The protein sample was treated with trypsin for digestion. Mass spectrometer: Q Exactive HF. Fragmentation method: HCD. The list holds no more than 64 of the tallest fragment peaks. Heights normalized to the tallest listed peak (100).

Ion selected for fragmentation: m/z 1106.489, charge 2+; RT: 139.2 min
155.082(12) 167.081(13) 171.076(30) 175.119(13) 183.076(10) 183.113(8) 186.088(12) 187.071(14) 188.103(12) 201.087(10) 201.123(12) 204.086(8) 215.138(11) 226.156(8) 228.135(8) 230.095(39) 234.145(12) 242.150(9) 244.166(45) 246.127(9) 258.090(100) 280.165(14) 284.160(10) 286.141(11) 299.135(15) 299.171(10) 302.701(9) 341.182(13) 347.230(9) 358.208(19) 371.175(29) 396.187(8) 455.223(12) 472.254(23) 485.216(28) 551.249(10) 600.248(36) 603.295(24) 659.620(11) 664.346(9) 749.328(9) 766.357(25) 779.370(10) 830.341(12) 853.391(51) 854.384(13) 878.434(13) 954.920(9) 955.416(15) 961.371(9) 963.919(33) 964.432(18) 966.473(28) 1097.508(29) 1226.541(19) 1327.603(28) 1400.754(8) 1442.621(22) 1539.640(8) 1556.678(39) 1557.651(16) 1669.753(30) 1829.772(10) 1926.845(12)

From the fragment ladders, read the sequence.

The precursor at m/z 1106.489 with charge 2+ has a neutral mass of 2210.963 Da.

y fragments, read from the C-terminus, starting with one water and one proton (19.018):
y2 244.166: +225.148 = a gap that fits K + P (order open)
y3 358.208: +114.042 = N
y4 472.254: +114.046 = N
y5 603.295: +131.041 = M
y6 766.357: +163.062 = Y
y7 853.391: +87.034 = S
y8 966.473: +113.082 = L/I
y9 1097.508: +131.035 = M
y10 1226.541: +129.033 = E
y11 1327.603: +101.062 = T
y12 1442.621: +115.018 = D
y13 1556.678: +114.057 = N
y14 1669.753: +113.075 = L/I
y15 1829.772: +160.019 = C(+57.02)
What is left from the last y ion to MH+: 382.20 = a gap of unknown composition

Start at 1.007 (a proton) and follow the b series from the N-terminus:
b 187.071: +186.064 = a gap that fits W, or A + D, or E + G (order open)
b 286.141: +99.070 = V

Between the cleavages of b 286.141 and y 1829.772, by the precursor mass: 97.07 = P

The steps fix [186.064 Da]VPC(cam)LNDTEMLSYMNN[225.148 Da], where a mass stands for residues that they leave open. L is written for L/I.

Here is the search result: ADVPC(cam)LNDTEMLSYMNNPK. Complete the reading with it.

186.064 = AD (calculated 186.064)
225.148 = PK (calculated 225.148)
Calculated mass 2210.965 Da; observed 2210.963 Da.

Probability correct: 0.99
Interpreted peaks: int. LS-H2O = 183.113 | b2 = 187.071 | int. LS = 201.123 | y2-H2O = 226.156 | int. LN = 228.135 | int. PC(cam)-CO = 230.095 | y2 = 244.166 | int. PC(cam) = 258.090 | b3 = 286.141 | y3-NH3 = 341.182 | y3 = 358.208 | int. PC(cam)L = 371.175 | y4-NH3 = 455.223 | y4 = 472.254 | int. PC(cam)LN = 485.216 | int. PC(cam)LND = 600.248 | y5 = 603.295 | y6-NH3 = 749.328 | y6 = 766.357 | y7 = 853.391 | y16-H2O^2+ = 954.920 | y16-NH3^2+ = 955.416 | y16^2+ = 963.919 | y8 = 966.473 | y9 = 1097.508 | y10 = 1226.541 | y11 = 1327.603 | y12 = 1442.621 | y13-NH3 = 1539.640 | y13 = 1556.678 | y14 = 1669.753 | y15 = 1829.772 | y16 = 1926.845